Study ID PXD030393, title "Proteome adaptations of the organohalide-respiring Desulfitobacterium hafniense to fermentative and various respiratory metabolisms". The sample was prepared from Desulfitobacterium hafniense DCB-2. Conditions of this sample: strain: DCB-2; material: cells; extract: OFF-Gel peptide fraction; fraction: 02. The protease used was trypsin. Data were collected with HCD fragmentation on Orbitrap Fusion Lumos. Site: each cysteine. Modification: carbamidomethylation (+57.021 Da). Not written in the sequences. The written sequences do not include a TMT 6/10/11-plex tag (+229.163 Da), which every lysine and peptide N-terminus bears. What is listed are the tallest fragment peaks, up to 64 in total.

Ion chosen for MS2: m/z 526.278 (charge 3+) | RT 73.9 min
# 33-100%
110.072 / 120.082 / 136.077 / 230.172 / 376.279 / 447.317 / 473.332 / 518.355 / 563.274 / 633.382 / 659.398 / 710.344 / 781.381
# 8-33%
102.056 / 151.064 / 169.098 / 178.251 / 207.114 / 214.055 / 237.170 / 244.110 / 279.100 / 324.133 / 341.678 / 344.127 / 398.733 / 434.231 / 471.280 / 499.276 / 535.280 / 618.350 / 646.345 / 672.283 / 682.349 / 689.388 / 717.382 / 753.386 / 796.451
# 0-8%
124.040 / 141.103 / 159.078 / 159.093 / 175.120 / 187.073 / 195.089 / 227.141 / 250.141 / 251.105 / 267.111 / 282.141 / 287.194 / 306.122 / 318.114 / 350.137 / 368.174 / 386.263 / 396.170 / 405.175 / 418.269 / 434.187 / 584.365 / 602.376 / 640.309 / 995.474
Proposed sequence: GM(+15.99)EFAYDAAK
Chance of being right: 99%
Alternative assignments: none
PTMs: oxidation on M2
Monoisotopic mass: 1575.8009 Da
Matched intensity: 63%
Bonds covered: 9 of 9
Observed mass: 1575.812 Da
Order not fixed by the main ion series: none
Fragment annotation: {"102.06": "imm(E)", "120.08": "imm(F)", "136.08": "imm(Y)", "159.08": "internal DA-CO", "187.07": "internal DA", "230.17": "whole tag", "251.11": "internal YD-CO", "279.10": "internal YD", "287.19": "b_1", "350.14": "internal AYD", "376.28": "y_1", "434.23": "b_2", "447.32": "y_2", "499.28": "b_3-CH4SO", "518.36": "y_3", "535.28": "a_3", "563.27": "b_3", "633.38": "y_4", "646.35": "b_4-CH4SO", "682.35": "a_4", "710.34": "b_4", "717.38": "b_5-CH4SO", "753.39": "a_5", "781.38": "b_5", "796.45": "y_5", "995.47": "b_7-CH4SO"}